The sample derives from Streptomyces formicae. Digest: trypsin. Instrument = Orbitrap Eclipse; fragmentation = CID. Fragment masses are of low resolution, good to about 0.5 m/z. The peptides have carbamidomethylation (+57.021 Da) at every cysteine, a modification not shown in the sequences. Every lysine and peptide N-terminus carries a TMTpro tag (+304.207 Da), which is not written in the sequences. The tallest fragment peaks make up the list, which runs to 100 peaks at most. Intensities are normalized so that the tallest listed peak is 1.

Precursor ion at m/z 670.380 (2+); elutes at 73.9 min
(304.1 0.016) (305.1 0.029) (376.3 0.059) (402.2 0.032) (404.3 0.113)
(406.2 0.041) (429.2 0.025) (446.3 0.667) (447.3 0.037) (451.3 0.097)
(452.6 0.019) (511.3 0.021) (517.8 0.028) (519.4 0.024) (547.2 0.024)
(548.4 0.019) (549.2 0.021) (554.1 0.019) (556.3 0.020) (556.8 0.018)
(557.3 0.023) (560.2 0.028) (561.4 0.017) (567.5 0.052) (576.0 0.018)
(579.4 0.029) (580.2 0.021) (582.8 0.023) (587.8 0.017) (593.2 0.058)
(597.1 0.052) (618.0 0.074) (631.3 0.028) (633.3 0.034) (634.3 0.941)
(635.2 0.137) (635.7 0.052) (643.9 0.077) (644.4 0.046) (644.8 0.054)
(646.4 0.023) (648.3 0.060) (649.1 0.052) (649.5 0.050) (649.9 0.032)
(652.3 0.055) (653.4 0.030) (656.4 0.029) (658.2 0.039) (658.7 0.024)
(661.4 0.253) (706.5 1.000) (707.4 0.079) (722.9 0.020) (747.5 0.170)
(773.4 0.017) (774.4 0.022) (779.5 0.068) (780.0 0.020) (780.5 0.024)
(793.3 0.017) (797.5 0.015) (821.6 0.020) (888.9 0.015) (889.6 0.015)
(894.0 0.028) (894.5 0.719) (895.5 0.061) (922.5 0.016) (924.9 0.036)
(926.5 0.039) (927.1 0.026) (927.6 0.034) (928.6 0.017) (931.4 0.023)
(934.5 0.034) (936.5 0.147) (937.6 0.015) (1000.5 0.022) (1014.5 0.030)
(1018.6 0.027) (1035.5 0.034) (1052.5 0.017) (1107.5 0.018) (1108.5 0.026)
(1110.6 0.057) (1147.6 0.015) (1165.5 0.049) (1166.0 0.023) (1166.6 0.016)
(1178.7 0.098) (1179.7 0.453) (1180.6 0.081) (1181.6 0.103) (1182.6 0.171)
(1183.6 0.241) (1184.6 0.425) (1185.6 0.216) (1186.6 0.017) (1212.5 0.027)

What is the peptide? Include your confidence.
TLDLPSSFR
Reliability: near certain

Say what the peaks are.
706.5 is y6; 634.3 is b3; 661.4 is p-H2O^2; 747.5 is b4; 635.2 is b3 13C; 707.4 is y6 13C; 593.2 is y5; 1165.5 is b8; 406.2 is b1; 934.5 is y8; 305.1 is y2-NH3; 1018.6 is b7; 519.4 is b2; 931.4 is b6; 1000.5 is b7-H2O